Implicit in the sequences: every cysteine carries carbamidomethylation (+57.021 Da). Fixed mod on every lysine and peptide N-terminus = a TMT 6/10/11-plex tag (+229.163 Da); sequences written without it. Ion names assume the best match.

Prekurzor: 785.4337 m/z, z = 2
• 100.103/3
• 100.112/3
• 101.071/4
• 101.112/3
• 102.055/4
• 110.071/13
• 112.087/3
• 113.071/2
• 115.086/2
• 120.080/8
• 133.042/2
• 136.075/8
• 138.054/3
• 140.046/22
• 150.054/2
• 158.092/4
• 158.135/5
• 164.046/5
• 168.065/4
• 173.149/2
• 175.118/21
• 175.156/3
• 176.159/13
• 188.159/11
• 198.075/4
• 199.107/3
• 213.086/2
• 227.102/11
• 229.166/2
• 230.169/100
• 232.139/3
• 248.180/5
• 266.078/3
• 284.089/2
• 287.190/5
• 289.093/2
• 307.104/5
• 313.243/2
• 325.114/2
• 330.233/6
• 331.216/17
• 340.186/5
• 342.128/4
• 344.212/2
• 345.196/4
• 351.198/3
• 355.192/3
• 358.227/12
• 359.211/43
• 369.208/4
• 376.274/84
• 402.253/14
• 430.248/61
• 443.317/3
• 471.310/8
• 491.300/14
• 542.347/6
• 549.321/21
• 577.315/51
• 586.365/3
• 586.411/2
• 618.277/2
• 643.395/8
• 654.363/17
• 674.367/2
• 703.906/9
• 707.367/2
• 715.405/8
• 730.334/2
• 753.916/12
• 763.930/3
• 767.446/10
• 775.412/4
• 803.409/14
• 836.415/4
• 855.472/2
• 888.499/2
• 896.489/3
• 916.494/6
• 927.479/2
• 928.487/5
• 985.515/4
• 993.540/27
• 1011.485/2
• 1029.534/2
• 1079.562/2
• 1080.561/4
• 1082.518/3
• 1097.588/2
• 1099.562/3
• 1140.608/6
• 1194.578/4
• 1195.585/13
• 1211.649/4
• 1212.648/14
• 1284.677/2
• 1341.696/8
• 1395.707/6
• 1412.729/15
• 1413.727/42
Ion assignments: 376.274 [y1 +K], 491.300 [y2 +D], 654.363 [y3 +Y], 767.446 [y4 +I], 896.489 [y5 +E], 993.540 [y6 +P], 1140.608 [y7 +F], 1211.649 [y8 +A], 359.211 [b1 +E], 430.248 [b2 +A], 577.315 [b3 +F], 674.367 [b4 +P], 803.409 [b5 +E], 916.494 [b6 +I], 1079.562 [b7 +Y], 1194.578 [b8 +D], 331.216 [a1], 402.253 [a2], 549.321 [a3], 775.412 [a5], 888.499 [a6], 199.107 [internal PE-CO], 227.102 [internal PE], 340.186 [internal PEI], 618.277 [internal PEIYD], 102.055 [imm E], 120.080 [imm F], 136.075 [imm Y], 230.169 [whole tag]
Top hit: EAFPEIYDK [99%]
Modifications: only the fixed ones
Precursor error: +2.3 ppm
Protein match: Delta(24)-sterol reductase (NEMVEDRAFT_v1g245603, A7SJ62)
Residues the ladder does not order: none

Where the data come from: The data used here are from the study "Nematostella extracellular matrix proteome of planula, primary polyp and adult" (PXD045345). Source species: Nematostella vectensis. Experimental condition: material: decellularized mesoglea (extracellular matrix). Proteins were proteolysed with trypsin. Mass spectrometer: Q Exactive.